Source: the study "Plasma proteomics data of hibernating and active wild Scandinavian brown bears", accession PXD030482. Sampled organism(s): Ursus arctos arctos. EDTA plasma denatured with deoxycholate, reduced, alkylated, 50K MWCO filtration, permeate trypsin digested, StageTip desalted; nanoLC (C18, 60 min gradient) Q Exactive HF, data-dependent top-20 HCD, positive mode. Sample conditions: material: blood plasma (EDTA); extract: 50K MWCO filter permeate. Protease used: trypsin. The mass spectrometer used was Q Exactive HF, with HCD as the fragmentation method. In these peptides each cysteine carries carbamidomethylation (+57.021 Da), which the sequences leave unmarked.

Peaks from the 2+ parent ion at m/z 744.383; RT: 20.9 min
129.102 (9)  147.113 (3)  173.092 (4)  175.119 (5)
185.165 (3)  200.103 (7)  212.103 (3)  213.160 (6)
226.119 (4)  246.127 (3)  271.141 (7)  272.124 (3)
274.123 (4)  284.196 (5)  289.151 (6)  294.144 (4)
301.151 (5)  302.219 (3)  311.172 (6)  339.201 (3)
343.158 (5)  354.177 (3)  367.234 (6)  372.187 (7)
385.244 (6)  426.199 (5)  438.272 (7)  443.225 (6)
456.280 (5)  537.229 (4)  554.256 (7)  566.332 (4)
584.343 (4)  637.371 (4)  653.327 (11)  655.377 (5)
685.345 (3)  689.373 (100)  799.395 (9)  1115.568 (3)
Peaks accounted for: [(147.11, "y1"), (1115.57, "y10"), (274.12, "b2"), (129.10, "y1-H2O"), (246.13, "a2")]
Best match: CLVTHEGSTVEKK
Estimated confidence: uncertain
Not ruled out: nothing close
Precursor neutral mass: 1486.751 Da